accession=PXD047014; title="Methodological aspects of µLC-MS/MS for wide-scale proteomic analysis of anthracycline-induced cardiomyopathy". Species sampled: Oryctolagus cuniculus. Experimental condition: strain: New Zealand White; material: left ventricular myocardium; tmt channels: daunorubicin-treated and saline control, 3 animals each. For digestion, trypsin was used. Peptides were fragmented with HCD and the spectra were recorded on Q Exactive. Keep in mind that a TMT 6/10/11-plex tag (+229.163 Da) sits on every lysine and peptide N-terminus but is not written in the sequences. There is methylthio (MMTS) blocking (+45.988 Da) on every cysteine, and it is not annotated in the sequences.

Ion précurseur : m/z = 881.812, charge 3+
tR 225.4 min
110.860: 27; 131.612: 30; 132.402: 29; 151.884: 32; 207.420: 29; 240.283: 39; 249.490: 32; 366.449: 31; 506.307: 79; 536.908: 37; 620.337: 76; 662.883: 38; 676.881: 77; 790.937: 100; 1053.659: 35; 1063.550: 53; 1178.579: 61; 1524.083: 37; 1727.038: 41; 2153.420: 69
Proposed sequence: EMRPLPGTQLLDVAGGTGDIAFR
Estimated confidence: toss-up, 60%
Could also be: none close
Precursor neutral mass: 2642.414 Da
Annotation: b12^2 = 790.937 | y4 = 506.307 | b10^2 = 676.881 | b9^2 = 620.337 | y12 = 1178.579 | y11 = 1063.550